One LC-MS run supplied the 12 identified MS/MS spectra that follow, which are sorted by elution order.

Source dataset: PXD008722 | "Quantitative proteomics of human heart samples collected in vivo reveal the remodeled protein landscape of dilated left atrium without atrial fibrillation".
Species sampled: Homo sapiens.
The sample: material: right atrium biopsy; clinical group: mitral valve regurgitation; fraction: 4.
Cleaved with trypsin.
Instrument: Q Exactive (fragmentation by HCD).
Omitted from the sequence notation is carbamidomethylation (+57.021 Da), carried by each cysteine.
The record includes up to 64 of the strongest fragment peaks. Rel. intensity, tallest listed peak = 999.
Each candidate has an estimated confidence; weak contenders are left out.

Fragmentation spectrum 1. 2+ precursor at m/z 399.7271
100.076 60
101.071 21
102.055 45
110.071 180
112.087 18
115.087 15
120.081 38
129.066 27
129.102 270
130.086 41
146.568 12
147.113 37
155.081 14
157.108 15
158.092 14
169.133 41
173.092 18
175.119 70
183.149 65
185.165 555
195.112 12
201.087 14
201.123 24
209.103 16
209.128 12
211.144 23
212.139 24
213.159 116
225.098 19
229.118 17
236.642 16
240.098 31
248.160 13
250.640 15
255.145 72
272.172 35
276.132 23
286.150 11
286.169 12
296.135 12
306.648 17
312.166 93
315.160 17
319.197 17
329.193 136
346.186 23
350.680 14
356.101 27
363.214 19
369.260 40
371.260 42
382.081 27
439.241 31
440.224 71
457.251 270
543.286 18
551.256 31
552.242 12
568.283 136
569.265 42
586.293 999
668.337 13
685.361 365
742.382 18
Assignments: [(586.293, "y5+"), (185.165, "a2+"), (685.361, "y6+"), (457.251, "y4+"), (329.193, "y3+"), (568.283, "y5-H2O+"), (213.159, "b2+"), (312.166, "y3-NH3+"), (255.145, "y2-NH3+"), (440.224, "y4-NH3+"), (175.119, "y1+"), (102.055, "imm. E"), (569.265, "y5-NH3+"), (272.172, "y2+"), (439.241, "y4-H2O+"), (201.123, "internal-VE-CO"), (101.071, "imm. Q"), (112.087, "imm. R-NH3"), (229.118, "internal-VE"), (157.108, "y1-H2O+"), (155.081, "internal-GP"), (158.092, "y1-NH3+"), (668.337, "y6-NH3+")]
Top candidate: LVEQGPR
Confidence: firm
Mods: none
Precursor error: +0.1 ppm
Backbone bonds with an ion: 6 of 6
Protein's organism: Homo sapiens
Order not fixed by the main ion series: none

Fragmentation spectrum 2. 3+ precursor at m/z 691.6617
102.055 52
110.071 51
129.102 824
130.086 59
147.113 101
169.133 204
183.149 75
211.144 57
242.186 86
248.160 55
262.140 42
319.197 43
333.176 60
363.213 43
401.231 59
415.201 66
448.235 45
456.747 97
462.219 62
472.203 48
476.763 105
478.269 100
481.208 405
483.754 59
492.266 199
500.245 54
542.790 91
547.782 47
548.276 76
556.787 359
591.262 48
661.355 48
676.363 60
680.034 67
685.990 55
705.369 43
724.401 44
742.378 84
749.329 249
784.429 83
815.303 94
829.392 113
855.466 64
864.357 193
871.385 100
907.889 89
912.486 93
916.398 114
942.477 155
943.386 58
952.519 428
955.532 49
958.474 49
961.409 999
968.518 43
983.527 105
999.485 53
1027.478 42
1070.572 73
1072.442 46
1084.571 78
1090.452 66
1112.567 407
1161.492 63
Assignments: [(961.409, "y9+"), (129.102, "y1-H2O+"), (1112.567, "b9+"), (481.208, "y9++"), (556.787, "b9++"), (749.329, "y7+"), (492.266, "b8++"), (864.357, "y8+"), (916.398, "y16++"), (983.527, "b8+"), (147.113, "y1+"), (456.747, "b7++"), (912.486, "b7+"), (907.889, "y16-NH3++"), (242.186, "b2+"), (784.429, "b6+"), (1084.571, "a9+"), (548.276, "b9-NH3++"), (1090.452, "y10+"), (1161.492, "y11+"), (462.219, "y4+"), (333.176, "y3+"), (483.754, "b8-NH3++"), (130.086, "y1-NH3+"), (685.990, "precursor-NH3+++"), (102.055, "imm. E"), (955.532, "a8+"), (591.262, "y5+"), (472.203, "y9-H2O++"), (547.782, "b9-H2O++"), (1072.442, "y10-H2O+"), (448.235, "b7-NH3++"), (262.140, "y2+")]
Top candidate: LKQREEQAEPDGTEEADK
Confidence: firm
Mods: none
Precursor error: -1.2 ppm
Backbone bonds with an ion: 12 of 17
Protein's organism: Homo sapiens
Order not fixed by the main ion series: L1-K2, Q3-E6, G12-T13

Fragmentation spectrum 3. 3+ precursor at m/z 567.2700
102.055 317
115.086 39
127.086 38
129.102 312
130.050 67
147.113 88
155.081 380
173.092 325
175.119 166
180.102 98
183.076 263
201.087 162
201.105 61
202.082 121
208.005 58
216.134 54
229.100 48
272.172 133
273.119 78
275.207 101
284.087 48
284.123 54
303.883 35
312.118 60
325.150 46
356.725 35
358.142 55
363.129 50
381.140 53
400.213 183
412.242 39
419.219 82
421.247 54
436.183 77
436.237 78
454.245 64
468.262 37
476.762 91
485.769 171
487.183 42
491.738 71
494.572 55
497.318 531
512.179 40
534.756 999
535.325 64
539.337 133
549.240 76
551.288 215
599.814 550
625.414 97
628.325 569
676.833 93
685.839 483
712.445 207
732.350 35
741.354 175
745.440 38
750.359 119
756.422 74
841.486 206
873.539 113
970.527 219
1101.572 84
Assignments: [(628.325, "y11++"), (599.814, "y10++"), (497.318, "y4+"), (685.839, "y12++"), (155.081, "internal-GP"), (173.092, "a2+"), (102.055, "a1+"), (183.076, "b2-H2O+"), (970.527, "y8+"), (551.288, "y9++"), (712.445, "y6+"), (841.486, "y7+"), (741.354, "y13-H2O++"), (485.769, "y8++"), (175.119, "y1+"), (201.087, "b2+"), (272.172, "y2+"), (750.359, "y13++"), (625.414, "y5+"), (676.833, "y12-H2O++"), (476.762, "y8-H2O++"), (1101.572, "y9+"), (201.105, "internal-PM-CO"), (312.118, "b3-H2O+"), (358.142, "internal-PME"), (216.134, "internal-SK"), (421.247, "y7++"), (229.100, "internal-PM"), (487.183, "internal-PMEE"), (412.242, "y7-H2O++"), (127.086, "internal-GP-CO"), (356.725, "y6++")]
Top candidate: EAEDGPMEESKPKPR
Confidence: firm
Mods: none
Precursor error: -0.1 ppm
Backbone bonds with an ion: 12 of 14
Protein's organism: Homo sapiens
Order not fixed by the main ion series: E1-A2, P12-K13

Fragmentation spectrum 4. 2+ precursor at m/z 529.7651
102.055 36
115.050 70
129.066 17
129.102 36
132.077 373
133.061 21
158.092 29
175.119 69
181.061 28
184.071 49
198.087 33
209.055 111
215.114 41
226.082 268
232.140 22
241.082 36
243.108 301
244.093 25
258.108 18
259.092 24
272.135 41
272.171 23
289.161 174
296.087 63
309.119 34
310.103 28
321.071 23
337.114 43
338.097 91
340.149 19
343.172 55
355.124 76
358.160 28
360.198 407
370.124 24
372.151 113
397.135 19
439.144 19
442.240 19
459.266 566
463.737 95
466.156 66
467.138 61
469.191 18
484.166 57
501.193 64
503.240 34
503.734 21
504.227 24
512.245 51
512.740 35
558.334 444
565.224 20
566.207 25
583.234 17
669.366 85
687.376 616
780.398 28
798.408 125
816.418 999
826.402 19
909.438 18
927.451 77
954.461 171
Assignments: [(816.418, "y8+"), (687.376, "y7+"), (459.266, "y5+"), (558.334, "y6+"), (360.198, "y4+"), (243.108, "b2+"), (226.082, "b2-NH3+"), (289.161, "y3+"), (798.408, "y8-H2O+"), (372.151, "b3+"), (463.737, "y9-H2O++"), (669.366, "y7-H2O+"), (927.451, "y9-NH3+"), (355.124, "b3-NH3+"), (115.050, "internal-GG"), (175.119, "y1+"), (501.193, "b4+"), (484.166, "b4-NH3+"), (343.172, "y4-NH3+"), (215.114, "a2+"), (272.135, "y3-NH3+"), (102.055, "imm. E"), (241.082, "internal-EE-H2O"), (158.092, "y1-NH3+"), (358.160, "internal-EEV"), (259.092, "internal-EE"), (232.140, "y2+"), (442.240, "y5-NH3+"), (340.149, "internal-EEV-H2O"), (258.108, "internal-QE"), (129.066, "internal-AG"), (583.234, "b5-NH3+")]
Top candidate: NQEEVVAGGR
Confidence: firm
Mods: none
Precursor error: +0.4 ppm
Backbone bonds with an ion: 8 of 9
Protein's organism: Homo sapiens
Order not fixed by the main ion series: N1-Q2

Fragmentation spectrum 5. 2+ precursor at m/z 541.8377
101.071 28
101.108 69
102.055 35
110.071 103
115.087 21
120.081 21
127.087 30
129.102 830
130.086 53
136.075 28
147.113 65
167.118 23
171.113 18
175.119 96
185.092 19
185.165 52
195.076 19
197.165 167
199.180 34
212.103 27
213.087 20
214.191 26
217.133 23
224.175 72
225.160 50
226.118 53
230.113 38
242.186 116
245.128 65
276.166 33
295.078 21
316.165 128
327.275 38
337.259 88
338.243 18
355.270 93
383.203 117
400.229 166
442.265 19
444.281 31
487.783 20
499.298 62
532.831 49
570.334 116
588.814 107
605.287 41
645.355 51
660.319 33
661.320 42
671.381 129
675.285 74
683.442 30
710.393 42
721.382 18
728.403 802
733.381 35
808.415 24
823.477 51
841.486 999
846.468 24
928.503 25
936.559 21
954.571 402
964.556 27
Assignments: [(841.486, "y8+"), (728.403, "y7+"), (954.571, "y9+"), (400.229, "y3+"), (671.381, "y6+"), (383.203, "y3-NH3+"), (570.334, "y5+"), (242.186, "b2+"), (175.119, "y1+"), (355.270, "b3+"), (337.259, "b3-H2O+"), (224.175, "b2-H2O+"), (101.108, "a1+"), (499.298, "y4+"), (226.118, "internal-PQ"), (823.477, "y8-H2O+"), (225.160, "b2-NH3+"), (532.831, "precursor-H2O++"), (710.393, "y7-H2O+"), (327.275, "a3+"), (230.113, "internal-GTA"), (683.442, "b7+"), (101.071, "imm. Q"), (212.103, "internal-GTA-H2O"), (214.191, "a2+"), (936.559, "y9-H2O+"), (171.113, "internal-IG"), (338.243, "b3-NH3+")]
Top candidate: KLIGTAVPQR
Confidence: firm
Mods: none
Precursor error: +0.1 ppm
Backbone bonds with an ion: 8 of 9
Protein's organism: Homo sapiens
Order not fixed by the main ion series: P8-Q9

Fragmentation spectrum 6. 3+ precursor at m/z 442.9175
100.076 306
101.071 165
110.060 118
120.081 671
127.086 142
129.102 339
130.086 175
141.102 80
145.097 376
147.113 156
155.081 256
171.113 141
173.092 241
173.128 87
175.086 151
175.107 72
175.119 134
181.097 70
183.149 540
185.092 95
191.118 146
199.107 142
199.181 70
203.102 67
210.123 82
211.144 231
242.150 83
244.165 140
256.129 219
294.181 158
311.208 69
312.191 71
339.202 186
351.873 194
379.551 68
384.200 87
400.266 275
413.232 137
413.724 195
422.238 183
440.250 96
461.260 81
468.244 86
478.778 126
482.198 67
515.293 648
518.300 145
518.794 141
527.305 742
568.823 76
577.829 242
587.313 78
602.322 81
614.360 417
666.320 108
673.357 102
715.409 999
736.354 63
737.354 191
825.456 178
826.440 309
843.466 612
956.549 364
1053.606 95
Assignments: [(715.409, "y6+"), (527.305, "y9++"), (515.293, "y4+"), (843.466, "y7+"), (183.149, "internal-PL-CO"), (614.360, "y5+"), (145.097, "a2+"), (956.549, "y8+"), (129.102, "y1-H2O+"), (826.440, "y7-NH3+"), (400.266, "y3+"), (155.081, "b2-H2O+"), (577.829, "y10++"), (173.092, "b2+"), (211.144, "internal-PL"), (256.129, "b3-H2O+"), (413.724, "y7-NH3++"), (351.873, "y9+++"), (339.202, "internal-PLQ"), (422.238, "y7++"), (825.456, "y7-H2O+"), (130.086, "y1-NH3+"), (101.071, "imm. Q"), (294.181, "internal-TPL-H2O"), (147.113, "y1+"), (518.300, "y9-H2O++"), (199.107, "internal-TP"), (171.113, "internal-TP-CO"), (518.794, "y9-NH3++"), (244.165, "y2+"), (413.232, "y7-H2O++"), (478.778, "y8++"), (440.250, "internal-TPLQ"), (185.092, "internal-TT-H2O"), (1053.606, "y9+"), (242.150, "internal-LQ"), (568.823, "y10-H2O++"), (175.107, "internal-TT-CO"), (312.191, "internal-TPL"), (181.097, "internal-TP-H2O"), (203.102, "internal-TT")]
Top candidate: ATTPLQTVDRPK
Confidence: firm
Mods: none
Precursor error: +0.3 ppm
Backbone bonds with an ion: 10 of 11
Order not fixed by the main ion series: A1-T2

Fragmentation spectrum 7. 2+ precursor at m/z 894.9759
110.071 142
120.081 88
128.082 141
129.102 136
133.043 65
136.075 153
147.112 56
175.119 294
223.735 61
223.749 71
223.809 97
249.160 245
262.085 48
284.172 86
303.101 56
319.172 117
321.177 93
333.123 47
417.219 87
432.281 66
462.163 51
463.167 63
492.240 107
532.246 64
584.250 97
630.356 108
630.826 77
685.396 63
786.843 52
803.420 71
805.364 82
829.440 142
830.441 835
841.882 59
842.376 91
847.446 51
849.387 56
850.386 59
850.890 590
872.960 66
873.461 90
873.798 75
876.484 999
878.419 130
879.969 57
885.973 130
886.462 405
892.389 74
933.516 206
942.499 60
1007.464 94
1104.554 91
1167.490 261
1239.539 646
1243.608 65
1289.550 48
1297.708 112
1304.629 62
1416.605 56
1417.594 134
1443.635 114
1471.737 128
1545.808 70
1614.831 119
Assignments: [(886.462, "precursor-NH3++"), (175.119, "y1+"), (829.440, "y7-H2O+"), (885.973, "precursor-H2O++"), (1614.831, "b14+"), (1297.708, "b11+"), (492.240, "y4+"), (1104.554, "y9+"), (1545.808, "y13+"), (685.396, "b6+"), (1304.629, "y11+"), (942.499, "b8+"), (847.446, "y7+")]
Top candidate: SRKLAEQELIETSER
Confidence: good
Mods: none
Precursor error: -0.3 ppm
Backbone bonds with an ion: 6 of 14
Order not fixed by the main ion series: S1-R2, K3-L4, A5-E6, Q7-E8, L9-E11, T12-E14

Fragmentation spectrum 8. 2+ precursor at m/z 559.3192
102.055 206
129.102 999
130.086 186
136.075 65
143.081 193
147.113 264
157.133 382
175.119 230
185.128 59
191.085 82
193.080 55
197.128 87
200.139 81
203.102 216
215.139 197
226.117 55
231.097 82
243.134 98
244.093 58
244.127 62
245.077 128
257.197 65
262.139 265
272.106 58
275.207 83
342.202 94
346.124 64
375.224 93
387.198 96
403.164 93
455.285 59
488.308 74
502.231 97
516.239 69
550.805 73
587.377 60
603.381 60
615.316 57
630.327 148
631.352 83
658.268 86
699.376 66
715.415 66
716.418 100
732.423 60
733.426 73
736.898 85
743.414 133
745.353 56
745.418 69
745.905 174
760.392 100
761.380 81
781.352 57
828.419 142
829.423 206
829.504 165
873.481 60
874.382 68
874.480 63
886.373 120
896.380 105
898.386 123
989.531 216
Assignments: [(129.102, "y1-H2O+"), (262.139, "y2+"), (147.113, "y1+"), (989.531, "y8+"), (102.055, "imm. E"), (130.086, "y1-NH3+"), (829.504, "y7+"), (630.327, "b5+"), (743.414, "b6+"), (716.418, "y6+"), (502.231, "internal-CIEV"), (342.202, "internal-IEV"), (403.164, "internal-CIE"), (375.224, "y3+"), (488.308, "y4+"), (550.805, "precursor-NH3++"), (715.415, "a6+"), (244.127, "y2-H2O+"), (587.377, "y5+"), (455.285, "internal-IEVL"), (272.106, "b2-NH3+")]
Top candidate: KCIEVLIDK
Confidence: firm
Mods: only the fixed ones
Precursor error: +2.3 ppm
Backbone bonds with an ion: 8 of 8
Protein's organism: Homo sapiens
Order not fixed by the main ion series: none

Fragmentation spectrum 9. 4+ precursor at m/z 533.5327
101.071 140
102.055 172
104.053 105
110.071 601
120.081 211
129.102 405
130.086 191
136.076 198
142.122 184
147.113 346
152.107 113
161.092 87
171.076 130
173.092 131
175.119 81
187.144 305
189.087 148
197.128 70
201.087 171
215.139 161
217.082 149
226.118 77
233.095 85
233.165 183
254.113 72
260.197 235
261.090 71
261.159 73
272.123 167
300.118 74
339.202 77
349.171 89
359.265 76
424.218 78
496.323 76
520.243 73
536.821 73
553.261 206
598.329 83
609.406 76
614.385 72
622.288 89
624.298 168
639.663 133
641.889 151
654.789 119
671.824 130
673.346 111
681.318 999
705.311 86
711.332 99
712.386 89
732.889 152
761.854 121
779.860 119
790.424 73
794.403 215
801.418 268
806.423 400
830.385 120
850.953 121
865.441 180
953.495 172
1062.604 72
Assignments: [(110.071, "imm. H"), (129.102, "y1-H2O+"), (147.113, "y1+"), (187.144, "a2+"), (801.418, "y13++"), (260.197, "y2+"), (130.086, "y1-NH3+"), (102.055, "imm. E"), (215.139, "b2+"), (732.889, "y12++"), (101.071, "imm. Q"), (639.663, "y16+++"), (761.854, "b13++"), (850.953, "y14++"), (673.346, "y17+++"), (104.053, "imm. M"), (359.265, "y3+"), (496.323, "y4+"), (609.406, "y5+"), (1062.604, "y9+"), (197.128, "b2-H2O+")]
Top candidate: LTSEVHMRDPNNQLHVIK
Confidence: firm
Mods: none
Precursor error: +0.6 ppm
Backbone bonds with an ion: 11 of 17
Protein's organism: Homo sapiens
Order not fixed by the main ion series: S3-E4, M7-D9, P10-Q13
Further peaks fit a co-eluting peptide: EAALGAGFSDK (2+), giving b2+ 201.087, b3+ 272.123, y3+ 349.171, y5+ 553.261, y6+ 624.298, y7+ 681.318, y8+ 794.403, y9+ 865.441

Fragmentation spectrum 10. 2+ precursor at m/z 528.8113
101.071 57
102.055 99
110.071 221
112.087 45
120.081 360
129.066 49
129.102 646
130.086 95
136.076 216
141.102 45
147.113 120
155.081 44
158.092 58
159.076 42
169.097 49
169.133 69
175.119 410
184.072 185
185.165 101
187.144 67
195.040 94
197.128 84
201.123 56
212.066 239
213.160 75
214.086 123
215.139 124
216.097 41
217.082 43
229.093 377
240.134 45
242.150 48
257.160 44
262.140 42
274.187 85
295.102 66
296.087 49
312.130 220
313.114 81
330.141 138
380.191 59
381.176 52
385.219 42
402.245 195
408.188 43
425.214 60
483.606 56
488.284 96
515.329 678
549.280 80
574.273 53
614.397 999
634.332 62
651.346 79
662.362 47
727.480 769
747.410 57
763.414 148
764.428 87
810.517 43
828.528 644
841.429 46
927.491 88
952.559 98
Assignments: [(614.397, "y5+"), (727.480, "y6+"), (515.329, "y4+"), (828.528, "y7+"), (175.119, "y1+"), (229.093, "b2+"), (212.066, "b2-NH3+"), (312.130, "b3-H2O+"), (402.245, "y3+"), (330.141, "b3+"), (215.139, "internal-TL"), (185.165, "internal-LV-CO"), (274.187, "y2+"), (197.128, "internal-TL-H2O"), (313.114, "b3-NH3+"), (213.160, "internal-LV"), (187.144, "internal-TL-CO"), (425.214, "b4-H2O+"), (158.092, "y1-NH3+"), (101.071, "imm. Q"), (242.150, "internal-LQ"), (112.087, "imm. R-NH3"), (257.160, "y2-NH3+"), (810.517, "y7-H2O+"), (385.219, "y3-NH3+"), (216.097, "internal-NT")]
Top candidate: NNTLVLQVR
Confidence: firm
Mods: none
Precursor error: -0.7 ppm
Backbone bonds with an ion: 7 of 8
Protein's organism: Homo sapiens
Order not fixed by the main ion series: none

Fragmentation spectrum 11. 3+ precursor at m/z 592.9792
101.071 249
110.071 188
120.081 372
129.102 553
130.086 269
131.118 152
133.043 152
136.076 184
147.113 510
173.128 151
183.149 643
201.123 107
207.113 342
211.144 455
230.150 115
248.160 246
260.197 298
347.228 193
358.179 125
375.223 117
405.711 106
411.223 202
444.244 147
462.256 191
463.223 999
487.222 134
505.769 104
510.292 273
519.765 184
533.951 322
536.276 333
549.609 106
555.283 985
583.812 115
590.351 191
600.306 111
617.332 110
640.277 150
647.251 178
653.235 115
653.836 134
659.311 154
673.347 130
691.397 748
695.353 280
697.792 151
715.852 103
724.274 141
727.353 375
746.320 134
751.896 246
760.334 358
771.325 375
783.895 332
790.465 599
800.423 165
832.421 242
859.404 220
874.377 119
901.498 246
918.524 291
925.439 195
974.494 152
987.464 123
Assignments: [(555.283, "y14+++"), (691.397, "y6+"), (183.149, "a2+"), (790.465, "y7+"), (129.102, "y1-H2O+"), (147.113, "y1+"), (211.144, "b2+"), (727.353, "y12++"), (760.334, "b6+"), (783.895, "y13++"), (918.524, "y8+"), (695.353, "y12-CH4SO++"), (130.086, "y1-NH3+"), (101.071, "imm. Q"), (751.896, "y13-CH4SO++"), (248.160, "y2+"), (901.498, "y8-NH3+"), (832.421, "y14++"), (859.404, "b7+"), (347.228, "y3+"), (462.256, "y4+"), (590.351, "y5+"), (647.251, "internal-PLM[Oxidation]EC"), (800.423, "y14-CH4SO++"), (133.043, "imm. C(cam)"), (173.128, "internal-VT-CO"), (444.244, "y4-H2O+"), (653.836, "y11++"), (746.320, "internal-PLM[Oxidation]ECV"), (487.222, "internal-PLM[Oxidation]E"), (358.179, "internal-PLM[Oxidation]"), (987.464, "b8+"), (230.150, "y2-H2O+"), (600.306, "b5+"), (201.123, "internal-VT"), (715.852, "b12++")]
Top candidate: LPLM[Oxidation]ECVQVTKDVTK
Confidence: firm
Mods: oxidation on M4
Precursor error: -0.2 ppm
Backbone bonds with an ion: 14 of 14
Protein's organism: Homo sapiens
Order not fixed by the main ion series: none

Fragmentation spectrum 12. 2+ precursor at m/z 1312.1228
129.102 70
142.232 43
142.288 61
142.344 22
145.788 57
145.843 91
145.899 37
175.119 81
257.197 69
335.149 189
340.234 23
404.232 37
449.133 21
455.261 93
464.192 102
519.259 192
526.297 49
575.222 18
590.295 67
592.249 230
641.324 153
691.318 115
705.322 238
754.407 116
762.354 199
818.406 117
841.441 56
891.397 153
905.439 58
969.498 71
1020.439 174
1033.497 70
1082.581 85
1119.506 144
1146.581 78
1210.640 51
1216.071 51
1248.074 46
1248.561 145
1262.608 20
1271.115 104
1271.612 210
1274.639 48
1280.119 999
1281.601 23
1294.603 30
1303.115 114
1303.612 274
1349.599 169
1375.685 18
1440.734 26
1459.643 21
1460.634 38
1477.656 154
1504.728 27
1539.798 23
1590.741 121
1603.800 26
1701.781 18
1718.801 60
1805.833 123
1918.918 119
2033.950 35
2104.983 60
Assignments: [(1280.119, "precursor-CH4SO++"), (1303.612, "precursor-NH3++"), (705.322, "b6+"), (592.249, "y4+"), (762.354, "y6+"), (519.259, "b4+"), (335.149, "y2+"), (1020.439, "y8+"), (1349.599, "y11+"), (1477.656, "y12+"), (891.397, "y7+"), (641.324, "b6-CH4SO+"), (1248.561, "y10+"), (1119.506, "y9+"), (1805.833, "y15+"), (1590.741, "y13+"), (1918.918, "y16+"), (818.406, "b7+"), (754.407, "b7-CH4SO+"), (691.318, "y5+"), (1303.115, "precursor-H2O++"), (464.192, "y3+"), (455.261, "b4-CH4SO+"), (1082.581, "b10-CH4SO+"), (175.119, "y1+"), (1146.581, "b10+"), (969.498, "b9-CH4SO+"), (1033.497, "b9+"), (257.197, "b2+"), (590.295, "b5+"), (2104.983, "y18+"), (1718.801, "y14+"), (905.439, "b8+"), (841.441, "b8-CH4SO+"), (1210.640, "b11-CH4SO+"), (1216.071, "y21-CH4SO++"), (526.297, "b5-CH4SO+"), (1274.639, "b11+"), (1248.074, "y21++"), (1460.634, "y12-NH3+"), (404.232, "b3+"), (2033.950, "y17+"), (1504.728, "b13+"), (1603.800, "b14+"), (1440.734, "b13-CH4SO+"), (340.234, "b3-CH4SO+"), (1539.798, "b14-CH4SO+"), (1459.643, "y12-H2O+"), (449.133, "internal-M[Oxidation]DAD"), (575.222, "y4-NH3+"), (1375.685, "b12+"), (1701.781, "y14-NH3+")]
Top candidate: KKM[Oxidation]DADLSQLQTEVEEAVQECR
Confidence: firm
Mods: oxidation on M3
Precursor error: +1.7 ppm
Backbone bonds with an ion: 21 of 21
Protein's organism: Homo sapiens
Order not fixed by the main ion series: none